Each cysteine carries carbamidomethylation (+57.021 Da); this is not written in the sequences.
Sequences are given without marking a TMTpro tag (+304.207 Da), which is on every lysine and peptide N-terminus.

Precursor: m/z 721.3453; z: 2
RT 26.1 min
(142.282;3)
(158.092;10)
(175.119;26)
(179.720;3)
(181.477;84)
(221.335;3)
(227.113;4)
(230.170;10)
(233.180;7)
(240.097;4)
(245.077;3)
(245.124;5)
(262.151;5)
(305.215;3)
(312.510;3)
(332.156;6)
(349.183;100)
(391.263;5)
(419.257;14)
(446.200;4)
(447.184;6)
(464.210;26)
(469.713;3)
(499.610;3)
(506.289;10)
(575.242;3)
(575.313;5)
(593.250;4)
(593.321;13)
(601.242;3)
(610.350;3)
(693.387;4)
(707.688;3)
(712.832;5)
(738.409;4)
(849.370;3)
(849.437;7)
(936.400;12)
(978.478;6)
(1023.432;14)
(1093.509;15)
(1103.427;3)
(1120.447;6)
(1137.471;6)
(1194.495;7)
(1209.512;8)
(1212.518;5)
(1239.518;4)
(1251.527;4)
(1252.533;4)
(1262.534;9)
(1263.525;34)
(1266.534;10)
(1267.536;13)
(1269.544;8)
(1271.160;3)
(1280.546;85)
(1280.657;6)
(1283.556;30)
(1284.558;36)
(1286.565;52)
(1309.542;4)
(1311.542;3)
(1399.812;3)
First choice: NSSQQEDSSR (confidence 0.99)
Modifications: only the fixed ones; Molecular formula: C49[13C]7H93N17[15N]2O25; Calculated monoisotopic mass: 1440.6766 Da; Precursor mass error: -0.4 ppm; Share of listed intensity explained: 38%; Cleavages seen: 8 of 9; Organism: Mus musculus; Observed mass: 1440.676 Da
Annotated peaks: 158.092 [y1-NH3], 175.119 [y1], 245.124 [y2-NH3], 262.151 [y2], 305.215 [cleaved tag], 332.156 [y3-NH3], 349.183 [y3], 391.263 [a1], 419.257 [b1], 446.200 [y4-H2O], 447.184 [y4-NH3], 464.210 [y4], 506.289 [b2], 575.242 [y5-H2O], 575.313 [b3-H2O], 593.250 [y5], 593.321 [b3], 712.832 [parent-NH3^2], 849.370 [y7], 849.437 [b5], 936.400 [y8], 978.478 [b6], 1023.432 [y9], 1093.509 [b7]

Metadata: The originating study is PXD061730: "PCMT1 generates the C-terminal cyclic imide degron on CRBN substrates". The study's record names Homo sapiens and Mus musculus. Experimental condition: run type: fraction series; material: hippocampus; tmt channels: wild type and Crbn knockout mice (4 each); fraction: 14. The protease used was trypsin. How were the spectra acquired? On Orbitrap Eclipse, using HCD.